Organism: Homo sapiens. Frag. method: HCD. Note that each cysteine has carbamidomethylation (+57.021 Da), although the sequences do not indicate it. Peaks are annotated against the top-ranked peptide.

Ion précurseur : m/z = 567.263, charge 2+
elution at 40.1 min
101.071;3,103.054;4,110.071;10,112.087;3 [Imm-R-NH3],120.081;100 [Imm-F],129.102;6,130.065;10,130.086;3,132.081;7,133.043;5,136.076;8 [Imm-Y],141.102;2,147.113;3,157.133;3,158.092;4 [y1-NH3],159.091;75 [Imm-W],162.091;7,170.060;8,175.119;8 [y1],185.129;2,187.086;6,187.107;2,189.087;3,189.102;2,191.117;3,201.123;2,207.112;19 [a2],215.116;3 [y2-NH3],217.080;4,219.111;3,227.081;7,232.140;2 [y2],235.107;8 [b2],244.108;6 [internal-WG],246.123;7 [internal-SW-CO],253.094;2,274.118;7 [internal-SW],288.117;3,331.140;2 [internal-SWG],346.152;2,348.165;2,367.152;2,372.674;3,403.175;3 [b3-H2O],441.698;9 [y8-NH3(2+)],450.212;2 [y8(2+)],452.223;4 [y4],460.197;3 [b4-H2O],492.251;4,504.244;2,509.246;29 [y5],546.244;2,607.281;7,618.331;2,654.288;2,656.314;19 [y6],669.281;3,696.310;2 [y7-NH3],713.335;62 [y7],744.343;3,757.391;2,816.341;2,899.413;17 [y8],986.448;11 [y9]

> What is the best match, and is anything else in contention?
FSWGFGGYGR (very high, 99%)

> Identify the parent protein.
Protein RCC2 (RCC2, Q9P258), residues 352 to 361.